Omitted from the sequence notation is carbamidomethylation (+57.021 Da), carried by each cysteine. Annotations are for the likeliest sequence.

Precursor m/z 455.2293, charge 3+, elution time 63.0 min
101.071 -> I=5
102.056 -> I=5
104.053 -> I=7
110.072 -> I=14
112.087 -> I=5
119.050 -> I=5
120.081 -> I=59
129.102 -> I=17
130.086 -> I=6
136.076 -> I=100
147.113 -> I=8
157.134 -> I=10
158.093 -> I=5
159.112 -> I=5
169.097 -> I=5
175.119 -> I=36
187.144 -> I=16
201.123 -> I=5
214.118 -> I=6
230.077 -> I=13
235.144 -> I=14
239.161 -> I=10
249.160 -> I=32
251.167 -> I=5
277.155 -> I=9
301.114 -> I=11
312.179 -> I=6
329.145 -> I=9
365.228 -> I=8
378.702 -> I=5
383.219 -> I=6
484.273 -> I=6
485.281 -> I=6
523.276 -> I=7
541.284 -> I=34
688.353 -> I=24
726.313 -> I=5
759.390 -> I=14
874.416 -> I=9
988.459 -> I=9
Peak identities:
136.08 → immonium Y
120.08 → immonium F
175.12 → y1
541.28 → y5
249.16 → a2
688.35 → y6
759.39 → y7
110.07 → immonium H
230.08 → int. ND
301.11 → int. NDA
988.46 → y9
277.16 → b2
329.15 → int. VND
874.42 → y8
523.28 → y5-H2O
383.22 → y3
214.12 → int. VN
312.18 → y2
158.09 → y1-NH3
112.09 → immonium R-NH3
Possible identities:
  LYVNDAFGTAHR - confident, 99%
Mods: none; Monoisotopic mass: 1362.6680 Da; Matched intensity: 73%; Bonds covered: 9 of 11; Measured neutral mass: 1362.666 Da; Order taken from the database: L1-Y2, G8-T9

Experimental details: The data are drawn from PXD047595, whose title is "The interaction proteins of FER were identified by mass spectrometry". The sample comes from Arabidopsis thaliana. The sample: genotype: FER-GFP transgenic; treatment: FER-GFP pull-down. Peptides were produced with trypsin as the protease. Note that the data were acquired on Q Exactive Plus with HCD fragmentation.